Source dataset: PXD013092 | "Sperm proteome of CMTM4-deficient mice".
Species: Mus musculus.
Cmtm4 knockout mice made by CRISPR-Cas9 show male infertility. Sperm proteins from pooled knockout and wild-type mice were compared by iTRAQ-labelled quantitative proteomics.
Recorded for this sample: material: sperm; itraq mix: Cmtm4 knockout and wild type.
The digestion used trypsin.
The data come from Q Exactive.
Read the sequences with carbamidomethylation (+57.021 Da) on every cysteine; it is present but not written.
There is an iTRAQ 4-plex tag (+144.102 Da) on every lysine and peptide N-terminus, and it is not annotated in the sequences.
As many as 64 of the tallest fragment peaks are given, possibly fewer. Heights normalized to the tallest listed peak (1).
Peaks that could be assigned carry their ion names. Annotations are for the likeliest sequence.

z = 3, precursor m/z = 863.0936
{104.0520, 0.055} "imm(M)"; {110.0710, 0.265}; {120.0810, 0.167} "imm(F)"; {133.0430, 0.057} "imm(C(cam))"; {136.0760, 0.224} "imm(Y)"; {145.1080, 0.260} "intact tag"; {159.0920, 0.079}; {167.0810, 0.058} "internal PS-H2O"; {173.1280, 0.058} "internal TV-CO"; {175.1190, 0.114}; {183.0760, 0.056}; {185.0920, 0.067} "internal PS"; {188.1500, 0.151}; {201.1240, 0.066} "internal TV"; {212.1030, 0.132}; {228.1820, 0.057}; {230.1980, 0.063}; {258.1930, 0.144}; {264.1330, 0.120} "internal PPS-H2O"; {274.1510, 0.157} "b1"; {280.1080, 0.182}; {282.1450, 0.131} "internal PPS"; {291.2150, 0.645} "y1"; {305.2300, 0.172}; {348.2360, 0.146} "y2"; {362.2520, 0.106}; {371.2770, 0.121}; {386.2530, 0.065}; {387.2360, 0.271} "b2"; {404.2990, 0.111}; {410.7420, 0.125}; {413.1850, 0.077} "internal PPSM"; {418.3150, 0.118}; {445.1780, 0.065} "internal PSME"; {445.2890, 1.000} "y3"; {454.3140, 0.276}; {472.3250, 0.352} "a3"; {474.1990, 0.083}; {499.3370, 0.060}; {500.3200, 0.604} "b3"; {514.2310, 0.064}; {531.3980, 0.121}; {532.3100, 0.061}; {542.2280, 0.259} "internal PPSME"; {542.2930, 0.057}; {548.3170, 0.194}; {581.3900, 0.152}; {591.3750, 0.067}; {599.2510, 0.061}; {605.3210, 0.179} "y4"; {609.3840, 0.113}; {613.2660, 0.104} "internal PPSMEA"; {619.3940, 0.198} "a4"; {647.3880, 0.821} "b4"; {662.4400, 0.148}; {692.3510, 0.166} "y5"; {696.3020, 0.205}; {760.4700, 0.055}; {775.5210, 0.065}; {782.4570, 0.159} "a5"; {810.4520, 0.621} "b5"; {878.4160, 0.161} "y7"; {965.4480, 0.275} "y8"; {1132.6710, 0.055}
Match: ELLFYPPSMEATVSGESCPGK
Assignment confidence: 0.99
Molecular formula: C109[13C]6H179N25[15N]2O36S2; Calculated monoisotopic mass: 2586.2589 Da; Bonds covered: 12 of 20; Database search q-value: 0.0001; From protein: BOS complex subunit NOMO1 (Nomo1, Q6GQT9); Protein positions: 763-783; Species: Mus musculus